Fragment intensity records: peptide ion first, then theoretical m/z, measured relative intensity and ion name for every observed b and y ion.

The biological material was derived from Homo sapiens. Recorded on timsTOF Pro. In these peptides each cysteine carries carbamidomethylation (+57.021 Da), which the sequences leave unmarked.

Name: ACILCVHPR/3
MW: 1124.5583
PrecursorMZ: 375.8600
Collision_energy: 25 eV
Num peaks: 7
272.172 712 y2
391.211 999 y6^2+
409.231 670 y3
458.243 468 b4
508.299 383 y4
668.330 691 y5
781.414 276 y6

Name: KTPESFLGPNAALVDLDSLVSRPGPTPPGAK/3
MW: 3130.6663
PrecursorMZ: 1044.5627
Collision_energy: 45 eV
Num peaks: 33
230.150 518 b2
411.229 259 y9^2+
456.245 89 b4
469.277 473 y5
489.280 518 y10^2+
532.796 553 y11^2+
582.330 999 y12^2+
607.314 205 b12^2+
682.388 598 y14^2+
690.346 392 b6
724.399 696 y8
770.904 606 b15^2+
796.444 812 y16^2+
803.430 544 b7
821.452 241 y9
860.451 375 b8
884.959 767 b17^2+
928.475 187 b18^2+
977.553 330 y10
995.552 214 y20^2+
1064.585 196 y11
1071.547 232 b10
1136.618 508 y23^2+
1156.118 482 b22^2+
1165.129 187 y24^2+
1213.621 375 b12
1221.671 580 y25^2+
1276.737 107 y13
1295.205 107 y26^2+
1326.705 98 b13
1332.206 553 b26^2+
1451.769 606 y29^2+
1502.293 89 y30^2+

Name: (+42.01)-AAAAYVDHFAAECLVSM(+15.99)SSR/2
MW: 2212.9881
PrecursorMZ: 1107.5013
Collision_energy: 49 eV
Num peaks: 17
256.129 643 b3
327.166 384 b4
349.183 999 y3
490.230 259 b5
496.218 398 y4
583.250 307 y5
589.298 259 b6
682.319 517 y6
704.325 475 b7
841.384 161 b8
955.434 161 y8
988.452 272 b9
1059.489 447 b10
1084.476 314 y9
1130.526 175 b11
1155.513 203 y10
1226.550 370 y11

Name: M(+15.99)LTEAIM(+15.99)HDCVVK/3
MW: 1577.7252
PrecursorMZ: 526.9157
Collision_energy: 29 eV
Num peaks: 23
246.181 666 y2
253.144 380 y4^2+
261.127 410 b2
362.174 503 b3
379.187 441 y6^2+
452.704 643 y7^2+
480.220 279 b8^2+
491.217 101 b4
505.280 999 y4
509.246 263 y8^2+
544.765 387 y9^2+
562.254 441 b5
609.286 294 y10^2+
620.307 418 y5
659.810 93 y11^2+
675.338 232 b6
716.352 488 y12^2+
757.366 387 y6
822.374 457 b7
904.402 403 y7
1017.486 356 y8
1074.459 77 b9
1088.523 263 y9

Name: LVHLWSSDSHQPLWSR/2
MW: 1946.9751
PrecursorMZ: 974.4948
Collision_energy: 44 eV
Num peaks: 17
262.151 642 y2
350.219 999 b3
448.230 544 y3
463.303 660 b4
561.314 580 y4
649.382 633 b5
658.367 544 y5
736.414 589 b6
786.426 482 y6
923.485 375 y7
938.473 125 b8
1010.517 205 y8
1125.544 392 y9
1212.576 392 y10
1299.608 384 y11
1387.675 89 b12
1485.687 89 y12

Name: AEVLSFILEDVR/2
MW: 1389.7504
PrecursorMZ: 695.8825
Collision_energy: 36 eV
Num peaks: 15
201.087 168 b2
274.187 551 y2
300.155 999 b3
389.214 121 y3
413.239 224 b4
500.271 215 b5
518.257 747 y4
631.341 532 y5
647.340 280 b6
744.425 621 y6
873.508 327 b8
891.493 280 y7
978.525 434 y8
1091.609 303 y9
1190.678 308 y10

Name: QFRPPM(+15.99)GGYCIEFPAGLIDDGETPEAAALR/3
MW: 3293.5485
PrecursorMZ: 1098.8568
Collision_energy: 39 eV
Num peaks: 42
288.203 401 y2
359.240 431 y3
430.277 340 y4
432.235 379 b3
501.314 492 y5
605.760 333 b10^2+
630.357 613 y6
662.302 818 b11^2+
679.333 628 y13^2+
726.824 515 b12^2+
727.410 477 y7
735.875 197 y14^2+
773.376 553 b6
800.358 598 b13^2+
828.457 696 y8
848.431 999 y17^2+
848.884 401 b14^2+
884.403 484 b15^2+
912.913 598 b16^2+
921.965 447 y18^2+
957.500 189 y9
969.456 568 b17^2+
986.487 310 y19^2+
1014.521 76 y10
1025.998 371 b18^2+
1043.029 310 y20^2+
1050.483 98 b9
1123.044 272 y21^2+
1129.548 280 y11
1141.024 416 b20^2+
1169.535 83 b21^2+
1204.576 522 y22^2+
1234.057 272 b22^2+
1244.575 348 y12
1284.580 538 b23^2+
1323.597 454 b11
1333.107 303 b24^2+
1357.659 409 y13
1433.147 492 b26^2+
1452.640 416 b12
1599.708 318 b13
1695.855 348 y17

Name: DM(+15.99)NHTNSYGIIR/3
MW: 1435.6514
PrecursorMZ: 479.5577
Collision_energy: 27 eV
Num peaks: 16
288.203 287 y2
311.190 161 y5^2+
377.113 62 b3
401.287 70 y3
458.309 999 y4
514.171 59 b4
530.780 242 y9^2+
615.219 199 b5
621.372 113 y5
661.320 156 y11^2+
708.404 180 y6
729.262 94 b6
816.294 207 b7
822.447 67 y7
923.495 196 y8
1036.379 129 b9

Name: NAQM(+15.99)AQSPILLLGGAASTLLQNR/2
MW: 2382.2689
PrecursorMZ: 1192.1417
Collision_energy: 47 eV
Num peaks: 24
289.162 767 y2
314.146 524 b3
417.220 719 y3
461.181 731 b4
530.305 792 y4
532.218 779 b5
643.389 402 y5
660.277 122 b6
744.436 122 y6
747.309 146 b7
831.468 475 y7
902.505 402 y8
957.446 146 b9
1030.564 585 y10
1070.530 134 b10
1087.585 475 y11
1183.614 646 b11
1200.670 999 y12
1296.698 439 b12
1313.754 146 y13
1410.741 426 b14
1426.838 292 y14
1481.778 305 b15
1552.815 280 b16

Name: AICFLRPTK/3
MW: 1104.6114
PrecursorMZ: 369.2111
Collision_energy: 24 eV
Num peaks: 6
345.213 589 y3
461.252 259 y7^2+
501.314 268 y4
614.398 999 y5
761.467 433 y6
921.497 201 y7